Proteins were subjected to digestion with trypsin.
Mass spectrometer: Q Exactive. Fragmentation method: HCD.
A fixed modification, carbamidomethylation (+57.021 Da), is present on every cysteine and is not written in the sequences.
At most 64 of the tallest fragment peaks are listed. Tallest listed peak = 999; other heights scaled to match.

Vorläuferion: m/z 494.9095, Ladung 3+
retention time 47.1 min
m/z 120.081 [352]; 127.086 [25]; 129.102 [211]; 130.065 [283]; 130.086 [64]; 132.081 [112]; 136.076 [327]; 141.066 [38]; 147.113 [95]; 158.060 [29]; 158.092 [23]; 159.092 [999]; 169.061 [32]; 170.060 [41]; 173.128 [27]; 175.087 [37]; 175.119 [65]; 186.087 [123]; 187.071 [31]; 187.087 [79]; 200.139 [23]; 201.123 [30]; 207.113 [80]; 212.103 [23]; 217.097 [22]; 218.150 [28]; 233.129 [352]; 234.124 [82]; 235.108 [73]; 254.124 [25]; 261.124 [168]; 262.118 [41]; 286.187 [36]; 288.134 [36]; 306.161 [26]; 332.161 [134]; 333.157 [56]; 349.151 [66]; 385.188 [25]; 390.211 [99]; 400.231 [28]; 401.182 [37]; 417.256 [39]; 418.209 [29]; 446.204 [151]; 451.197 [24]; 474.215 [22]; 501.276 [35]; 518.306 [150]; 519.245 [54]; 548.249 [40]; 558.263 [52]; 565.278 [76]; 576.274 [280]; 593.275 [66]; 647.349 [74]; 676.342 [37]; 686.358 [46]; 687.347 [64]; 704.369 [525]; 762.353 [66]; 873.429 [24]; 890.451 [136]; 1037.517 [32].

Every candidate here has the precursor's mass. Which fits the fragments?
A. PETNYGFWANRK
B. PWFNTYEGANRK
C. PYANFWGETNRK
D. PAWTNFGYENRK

PYANFWGETNRK, option C. Matching b and y ions: 2 for A, 2 for B, 11 for C and 2 for D.

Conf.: 99%
Peak identities: immonium F (120.081) | y1-H2O+ (129.102) | y1-NH3+ (130.086) | immonium Y (136.076) | y1+ (147.113) | internal AN-CO (158.092) | immonium W (159.092) | internal GE-H2O (169.061) | internal AN (186.087) | internal GE (187.071) | internal YA-CO (207.113) | a2+ (233.129) | internal NF-CO (234.124) | internal YA (235.108) | b2+ (261.124) | internal NF (262.118) | y2-NH3+ (286.187) | b3+ (332.161) | internal ANF (333.157) | internal YAN (349.151) | y3-NH3+ (400.231) | y3+ (417.256) | a4+ (418.209) | b4+ (446.204) | y4-NH3+ (501.276) | y4+ (518.306) | a5+ (565.278) | b5+ (593.275) | y5+ (647.349) | y6-H2O+ (686.358) | y6-NH3+ (687.347) | y6+ (704.369) | y7-NH3+ (873.429) | y7+ (890.451) | y8+ (1037.517)